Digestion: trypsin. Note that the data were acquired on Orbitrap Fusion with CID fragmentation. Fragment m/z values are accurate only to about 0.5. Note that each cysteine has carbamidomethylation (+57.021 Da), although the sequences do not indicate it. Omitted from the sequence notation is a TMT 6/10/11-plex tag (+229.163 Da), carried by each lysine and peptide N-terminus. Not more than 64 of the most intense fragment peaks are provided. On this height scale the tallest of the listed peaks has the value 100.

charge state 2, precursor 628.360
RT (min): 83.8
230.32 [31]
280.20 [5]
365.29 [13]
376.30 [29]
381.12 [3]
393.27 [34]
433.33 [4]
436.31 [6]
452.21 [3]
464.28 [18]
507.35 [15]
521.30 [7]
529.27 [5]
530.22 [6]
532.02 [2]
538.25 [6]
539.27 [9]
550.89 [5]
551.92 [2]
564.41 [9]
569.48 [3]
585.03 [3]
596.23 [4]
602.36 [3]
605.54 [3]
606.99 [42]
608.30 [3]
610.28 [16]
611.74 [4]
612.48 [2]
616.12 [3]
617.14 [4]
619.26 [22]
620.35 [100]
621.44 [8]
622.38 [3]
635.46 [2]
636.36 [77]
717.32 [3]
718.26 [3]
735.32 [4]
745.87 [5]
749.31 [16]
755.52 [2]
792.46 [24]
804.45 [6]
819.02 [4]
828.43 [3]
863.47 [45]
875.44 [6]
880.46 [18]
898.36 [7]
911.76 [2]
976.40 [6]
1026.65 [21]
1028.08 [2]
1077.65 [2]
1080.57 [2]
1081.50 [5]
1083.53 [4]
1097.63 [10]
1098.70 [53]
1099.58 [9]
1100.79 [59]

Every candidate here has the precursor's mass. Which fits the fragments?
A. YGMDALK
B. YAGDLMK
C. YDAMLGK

B. The matched b and y ions number 4 for A, 12 for B and 5 for C.

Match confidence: confident, 99%
Labelled peaks: a1 = 365.29, y1 = 376.30, b1 = 393.27, a2 = 436.31, b2 = 464.28, y2 = 507.35, b3 = 521.30, y3-H2O = 602.36, a4 = 608.30, y3 = 620.35, y3+i = 621.44, b4 = 636.36, b5 = 749.31, y5 = 792.46, y6 = 863.47, b6 = 880.46